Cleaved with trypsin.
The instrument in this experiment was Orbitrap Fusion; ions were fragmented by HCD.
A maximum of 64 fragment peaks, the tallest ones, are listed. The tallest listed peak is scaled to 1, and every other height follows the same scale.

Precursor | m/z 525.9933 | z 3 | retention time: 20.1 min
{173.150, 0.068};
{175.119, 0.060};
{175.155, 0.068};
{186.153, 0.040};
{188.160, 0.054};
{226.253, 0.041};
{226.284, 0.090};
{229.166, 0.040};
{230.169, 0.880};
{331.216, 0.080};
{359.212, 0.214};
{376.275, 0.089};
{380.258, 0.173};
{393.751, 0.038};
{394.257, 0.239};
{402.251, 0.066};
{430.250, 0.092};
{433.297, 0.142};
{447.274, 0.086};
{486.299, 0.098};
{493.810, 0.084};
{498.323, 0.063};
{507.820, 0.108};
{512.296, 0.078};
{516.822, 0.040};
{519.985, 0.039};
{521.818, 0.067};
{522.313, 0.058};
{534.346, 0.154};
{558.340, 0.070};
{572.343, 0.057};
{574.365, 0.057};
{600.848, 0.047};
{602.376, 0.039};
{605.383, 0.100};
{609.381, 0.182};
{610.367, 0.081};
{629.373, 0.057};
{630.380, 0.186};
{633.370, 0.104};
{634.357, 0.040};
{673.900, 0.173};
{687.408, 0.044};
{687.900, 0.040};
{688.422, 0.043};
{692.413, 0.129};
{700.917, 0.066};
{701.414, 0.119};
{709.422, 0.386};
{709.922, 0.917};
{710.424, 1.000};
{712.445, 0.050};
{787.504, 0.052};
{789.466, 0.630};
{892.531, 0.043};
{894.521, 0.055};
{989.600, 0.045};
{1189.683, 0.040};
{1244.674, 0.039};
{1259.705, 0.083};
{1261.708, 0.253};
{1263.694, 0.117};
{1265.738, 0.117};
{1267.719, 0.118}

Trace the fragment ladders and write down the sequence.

Precursor (3+) at m/z 525.9933: neutral mass 1574.958 Da.

The y ions, taken from the C-terminus, build up from water plus a proton (19.018):
y1 376.275: +357.257 = K(+229.16)
y2 433.297: +57.022 = G
y3 534.346: +101.049 = T
y4 605.383: +71.037 = A
y5 692.413: +87.030 = S
y6 789.466: +97.053 = P
Gap between the last y ion and the whole peptide (MH+): 786.50 = a gap of unknown composition

b ladder, starting at 1.007 for a proton, read from the N-terminus:
b1 359.212: +358.205 = E with the terminal +229.16
b2 430.250: +71.038 = A
b3 787.504: +357.254 = K(+229.16)

The matching sequence is [TMT6plex]-EAK[TMT6plex]PSATGK[TMT6plex], which has a calculated mass of 1574.960 Da.

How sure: 99%
Labelled peaks:
376.28 y1
433.30 y2
534.35 y3
605.38 y4
692.41 y5
789.47 y6
609.38 y8 2+
359.21 b1
430.25 b2
787.50 b3
394.26 b3 2+
486.30 b5 2+
521.82 b6 2+
572.34 b7 2+
600.85 b8 2+
331.22 a1
402.25 a2
519.99 precursor-H2O 3+
230.17 intact tag